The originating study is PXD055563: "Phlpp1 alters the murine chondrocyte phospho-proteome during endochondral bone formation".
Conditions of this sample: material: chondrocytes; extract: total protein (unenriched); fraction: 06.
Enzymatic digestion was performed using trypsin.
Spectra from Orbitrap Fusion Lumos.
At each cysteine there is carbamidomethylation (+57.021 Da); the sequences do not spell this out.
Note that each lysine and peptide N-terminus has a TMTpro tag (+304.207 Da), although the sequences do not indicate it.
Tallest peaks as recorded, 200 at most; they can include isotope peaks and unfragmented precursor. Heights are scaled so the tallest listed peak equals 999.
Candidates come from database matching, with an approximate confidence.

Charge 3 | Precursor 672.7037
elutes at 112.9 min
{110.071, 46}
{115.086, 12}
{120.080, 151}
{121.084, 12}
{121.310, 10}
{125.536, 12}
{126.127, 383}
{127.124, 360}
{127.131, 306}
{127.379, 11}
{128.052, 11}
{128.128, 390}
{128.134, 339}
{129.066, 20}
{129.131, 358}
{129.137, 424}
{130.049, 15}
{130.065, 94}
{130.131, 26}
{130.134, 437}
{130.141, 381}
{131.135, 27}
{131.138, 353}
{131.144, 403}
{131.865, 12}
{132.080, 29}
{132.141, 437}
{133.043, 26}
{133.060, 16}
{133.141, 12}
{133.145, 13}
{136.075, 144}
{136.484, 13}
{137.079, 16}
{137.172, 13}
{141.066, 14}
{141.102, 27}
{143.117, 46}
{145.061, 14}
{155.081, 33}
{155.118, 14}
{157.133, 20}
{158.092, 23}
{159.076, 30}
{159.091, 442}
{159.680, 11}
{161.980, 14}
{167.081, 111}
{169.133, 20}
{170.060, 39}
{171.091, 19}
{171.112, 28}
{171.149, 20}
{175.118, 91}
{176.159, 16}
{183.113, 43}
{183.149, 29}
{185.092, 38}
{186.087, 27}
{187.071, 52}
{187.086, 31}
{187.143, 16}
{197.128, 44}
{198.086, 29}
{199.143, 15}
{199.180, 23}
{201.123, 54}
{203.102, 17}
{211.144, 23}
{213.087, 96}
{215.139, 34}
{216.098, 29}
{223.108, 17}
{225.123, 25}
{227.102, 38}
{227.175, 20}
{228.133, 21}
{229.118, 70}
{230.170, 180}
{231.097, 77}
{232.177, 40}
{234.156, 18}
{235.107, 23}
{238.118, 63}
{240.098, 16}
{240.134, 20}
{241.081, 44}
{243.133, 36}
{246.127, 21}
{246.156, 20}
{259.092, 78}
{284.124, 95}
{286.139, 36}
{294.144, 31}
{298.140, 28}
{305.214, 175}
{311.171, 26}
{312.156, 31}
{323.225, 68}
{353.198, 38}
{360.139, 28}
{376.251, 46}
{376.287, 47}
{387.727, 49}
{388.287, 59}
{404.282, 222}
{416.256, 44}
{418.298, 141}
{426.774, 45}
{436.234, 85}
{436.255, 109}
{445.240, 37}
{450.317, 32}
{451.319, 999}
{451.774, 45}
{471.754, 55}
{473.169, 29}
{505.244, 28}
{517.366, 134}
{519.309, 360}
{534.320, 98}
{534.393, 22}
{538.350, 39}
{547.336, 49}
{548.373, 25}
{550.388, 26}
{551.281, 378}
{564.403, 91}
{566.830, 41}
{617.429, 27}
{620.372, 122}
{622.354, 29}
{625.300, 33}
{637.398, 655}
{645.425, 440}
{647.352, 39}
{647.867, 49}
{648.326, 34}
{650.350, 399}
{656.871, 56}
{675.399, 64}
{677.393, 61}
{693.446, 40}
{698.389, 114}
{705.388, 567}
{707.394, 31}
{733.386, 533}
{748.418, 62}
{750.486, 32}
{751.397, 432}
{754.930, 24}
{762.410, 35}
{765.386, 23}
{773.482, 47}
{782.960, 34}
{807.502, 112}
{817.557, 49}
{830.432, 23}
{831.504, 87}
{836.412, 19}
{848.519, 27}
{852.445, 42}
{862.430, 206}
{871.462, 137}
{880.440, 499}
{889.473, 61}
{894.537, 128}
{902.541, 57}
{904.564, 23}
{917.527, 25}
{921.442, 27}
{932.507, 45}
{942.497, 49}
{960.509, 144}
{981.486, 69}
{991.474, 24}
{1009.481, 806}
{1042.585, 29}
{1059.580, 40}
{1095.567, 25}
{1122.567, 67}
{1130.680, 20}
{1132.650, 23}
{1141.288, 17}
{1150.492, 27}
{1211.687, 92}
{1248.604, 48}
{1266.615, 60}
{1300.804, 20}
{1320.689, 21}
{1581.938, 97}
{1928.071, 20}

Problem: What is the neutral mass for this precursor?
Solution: 2015.089 Da = 3 × (m/z − 1.00728).

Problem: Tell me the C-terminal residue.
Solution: K (lysine).

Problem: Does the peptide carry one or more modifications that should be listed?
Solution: None to report.

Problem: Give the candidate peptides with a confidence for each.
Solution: MDVTEEISGLWK (99%)

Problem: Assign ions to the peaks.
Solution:
126.127,tag reporter
127.124,tag reporter
127.131,tag reporter
128.128,tag reporter
128.134,tag reporter
129.131,tag reporter
129.137,tag reporter
130.131,tag reporter
130.134,tag reporter
130.141,tag reporter
131.135,tag reporter
131.138,tag reporter
131.144,tag reporter
132.141,tag reporter
133.141,tag reporter
133.145,tag reporter
143.117,int(GL-CO)
145.061,int(SG)
159.091,immonium W
171.112,int(GL)
183.113,int(VT-H2O)
201.123,int(VT)
203.102,int(TE-CO)
213.087,int(TE-H2O)
215.139,int(EI-CO)
225.123,int(EI-H2O)
231.097,int(TE)
241.081,int(EE-H2O)
243.133,int(EI)
259.092,int(EE)
305.214,intact tag
360.139,int(TEE)
436.255,b1
451.319,y1
551.281,b2
620.372,y2-NH3
622.354,a3
637.398,y2
650.350,b3
733.386,b4-H2O
750.486,y3
751.397,b4
807.502,y4
852.445,a5
862.430,b5-H2O
880.440,b5
894.537,y5
981.486,a6
991.474,b6-H2O
1009.481,b6
1122.567,b7
1248.604,b9-H2O
1266.615,b9

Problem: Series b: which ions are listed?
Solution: b1, b2, b3, b4, b5, b6, b7 and b9.